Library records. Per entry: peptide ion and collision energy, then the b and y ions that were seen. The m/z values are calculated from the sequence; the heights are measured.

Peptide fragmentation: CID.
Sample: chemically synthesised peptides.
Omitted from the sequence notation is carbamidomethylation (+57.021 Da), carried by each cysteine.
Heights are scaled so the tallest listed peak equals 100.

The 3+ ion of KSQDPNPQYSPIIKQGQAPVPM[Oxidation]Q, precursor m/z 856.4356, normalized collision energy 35
1. 294.112;1 (y2)
2. 344.193;1 (b3)
3. 384.188;1 (b7^2)
4. 391.165;21 (y3)
5. 448.217;1 (b8^2)
6. 459.220;2 (b4)
7. 490.233;1 (y4)
8. 529.749;1 (b9^2)
9. 550.282;1 (y10^2)
10. 556.273;1 (b5)
11. 573.265;1 (b10^2)
12. 587.286;6 (y5)
13. 606.824;1 (y11^2)
14. 621.791;1 (b11^2)
15. 658.323;4 (y6)
16. 663.366;1 (y12^2)
17. 670.315;1 (b6)
18. 678.333;1 (b12^2)
19. 711.892;2 (y13^2)
20. 734.875;2 (b13^2)
21. 755.408;1 (y14^2)
22. 767.368;1 (b7)
23. 786.381;1 (y7)
24. 798.923;2 (b14^2)
25. 836.940;1 (y15^2)
26. 843.403;1 (y8)
27. 862.952;1 (b15^2)
28. 891.463;1 (b16^2)
29. 895.427;1 (b8)
30. 900.969;1 (y16^2)
31. 949.496;1 (y17^2)
32. 955.492;9 (b17^2)
33. 971.461;2 (y9)
34. 991.010;24 (b18^2)
35. 1039.537;1 (b19^2)
36. 1055.043;2 (y19^2)
37. 1058.490;2 (b9)
38. 1089.071;100 (b20^2)
39. 1099.556;1 (y10)
40. 1112.557;1 (y20^2)
41. 1137.598;1 (b21^2)
42. 1145.522;1 (b10)
43. 1176.586;1 (y21^2)
44. 1211.115;5 (b22^2)
45. 1212.641;2 (y11)
46. 1325.725;1 (y12)
47. 1355.659;1 (b12)
48. 1422.777;1 (y13)
49. 1468.743;1 (b13)
50. 1509.809;1 (y14)
51. 1596.838;1 (b14)
52. 1672.873;1 (y15)

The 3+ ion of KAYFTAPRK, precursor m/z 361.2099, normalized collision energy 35
1. 147.113;2 (y1)
2. 182.105;1 (b3^2)
3. 200.637;21 (y3^2)
4. 236.156;8 (y4^2)
5. 255.639;1 (b4^2)
6. 286.679;4 (y5^2)
7. 303.214;1 (y2)
8. 306.163;2 (b5^2)
9. 360.214;1 (y6^2)
10. 363.203;1 (b3)
11. 400.267;89 (y3)
12. 441.745;17 (y7^2)
13. 468.259;9 (b8^2)
14. 471.304;18 (y4)
15. 477.264;100 (y8^2)
16. 510.271;7 (b4)
17. 572.352;6 (y5)
18. 611.319;7 (b5)
19. 682.356;2 (b6)
20. 719.420;2 (y6)

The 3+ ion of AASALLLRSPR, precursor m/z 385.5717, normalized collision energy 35
1. 143.081;10 (b2)
2. 175.119;1 (y1)
3. 230.114;1 (b3)
4. 258.156;1 (y4^2)
5. 272.172;1 (y2)
6. 301.151;1 (b4)
7. 314.698;2 (y5^2)
8. 359.204;1 (y3)
9. 371.240;5 (y6^2)
10. 398.756;1 (b8^2)
11. 414.235;1 (b5)
12. 427.782;13 (y7^2)
13. 442.272;1 (b9^2)
14. 463.301;8 (y8^2)
15. 490.798;1 (b10^2)
16. 506.817;100 (y9^2)
17. 515.305;1 (y4)
18. 527.319;1 (b6)
19. 542.335;7 (y10^2)
20. 628.389;1 (y5)
21. 640.403;1 (b7)
22. 883.536;1 (b9)